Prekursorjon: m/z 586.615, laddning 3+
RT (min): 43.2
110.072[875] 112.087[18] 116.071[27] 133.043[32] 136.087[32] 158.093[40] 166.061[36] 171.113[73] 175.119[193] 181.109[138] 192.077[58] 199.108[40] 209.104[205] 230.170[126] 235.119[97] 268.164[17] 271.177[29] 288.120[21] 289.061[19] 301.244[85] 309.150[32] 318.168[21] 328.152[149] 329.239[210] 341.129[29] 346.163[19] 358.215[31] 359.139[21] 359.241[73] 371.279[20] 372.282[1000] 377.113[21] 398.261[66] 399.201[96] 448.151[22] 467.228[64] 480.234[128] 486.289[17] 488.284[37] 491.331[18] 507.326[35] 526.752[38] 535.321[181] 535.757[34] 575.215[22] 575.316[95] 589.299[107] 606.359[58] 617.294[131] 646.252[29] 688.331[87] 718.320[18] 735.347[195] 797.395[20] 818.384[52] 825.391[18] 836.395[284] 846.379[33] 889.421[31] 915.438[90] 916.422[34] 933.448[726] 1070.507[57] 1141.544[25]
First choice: (tmt)-VC(triox)HAHPTC(cam)SEALR
ID confidence: 0.90
Next best: none
Calculated mass: 1756.8188 Da
Share of listed intensity explained: 71%
Backbone bonds with an ion: 11 of 12
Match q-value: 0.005
From protein: Dihydrolipoyl dehydrogenase (Dld, Q9VVL7)
Location: 478-490
Order taken from the database: A11-L12
Matched peaks: 110.072 = H immonium; 933.448 = y8; 836.395 = y7; 329.239 = b1; 209.104 = int HA; 735.347 = y6; 175.119 = y1; 181.109 = int HA-CO; 617.294 = b3; 480.234 = b2; 230.170 = whole tag; 589.299 = a3; 235.119 = int HP; 575.316 = y5; 915.438 = y8-H2O; 688.331 = b4; 301.244 = a1; 359.241 = y3; 171.113 = int PT-CO; 467.228 = y8²⁺; 1070.507 = y9; 818.384 = y7-H2O; 199.108 = int PT; 158.093 = y1-NH3; 526.752 = y9-H2O²⁺; 488.284 = y4; 535.757 = y9²⁺; 916.422 = y8-NH3; 309.150 = b3²⁺; 133.043 = C(cam) immonium; 646.252 = int PTC(cam)SEA; 271.177 = y2-NH3; 341.129 = int PTC(cam)-H2O; 1141.544 = y10; 448.151 = int C(cam)SEA; 575.215 = int PTC(cam)SE; 288.120 = int SEA; 377.113 = int C(cam)SE; 359.139 = int PTC(cam); 797.395 = a5; 289.061 = int C(triox)H; 346.163 = int HAH; 112.087 = R-NH3 immonium; 718.320 = y6-NH3; 825.391 = b5

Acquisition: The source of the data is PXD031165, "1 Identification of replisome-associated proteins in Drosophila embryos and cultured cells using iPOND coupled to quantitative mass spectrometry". Species sampled: Drosophila melanogaster. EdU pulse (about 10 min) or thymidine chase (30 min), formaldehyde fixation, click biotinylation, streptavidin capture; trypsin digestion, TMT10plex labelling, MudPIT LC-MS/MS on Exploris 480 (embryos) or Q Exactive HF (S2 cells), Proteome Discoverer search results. Sample details: extract: iPOND streptavidin pull-down of EdU-labelled nascent chromatin; multiplexed conditions: EdU pulse and thymidine chase replicates. Protease used: trypsin. Frag. method: HCD.